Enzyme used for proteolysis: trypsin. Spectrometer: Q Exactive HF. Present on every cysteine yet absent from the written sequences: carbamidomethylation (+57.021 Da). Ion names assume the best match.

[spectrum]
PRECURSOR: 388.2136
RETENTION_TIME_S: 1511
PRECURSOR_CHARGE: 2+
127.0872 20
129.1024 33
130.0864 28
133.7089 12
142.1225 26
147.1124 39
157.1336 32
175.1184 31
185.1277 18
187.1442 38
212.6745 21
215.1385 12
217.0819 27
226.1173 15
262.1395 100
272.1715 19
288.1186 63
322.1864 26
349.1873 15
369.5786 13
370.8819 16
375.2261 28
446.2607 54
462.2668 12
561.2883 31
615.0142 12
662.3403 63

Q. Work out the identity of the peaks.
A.
  129.1024 y1-H2O
  130.0864 y1-NH3
  147.1124 y1
  157.1336 int AI-CO
  185.1277 int AI
  187.1442 a2
  215.1385 b2
  217.0819 int TD
  262.1395 y2
  288.1186 int TDA
  375.2261 y3
  446.2607 y4
  561.2883 y5
  662.3403 y6

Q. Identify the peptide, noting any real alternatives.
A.
  ITDAIDK (0.95)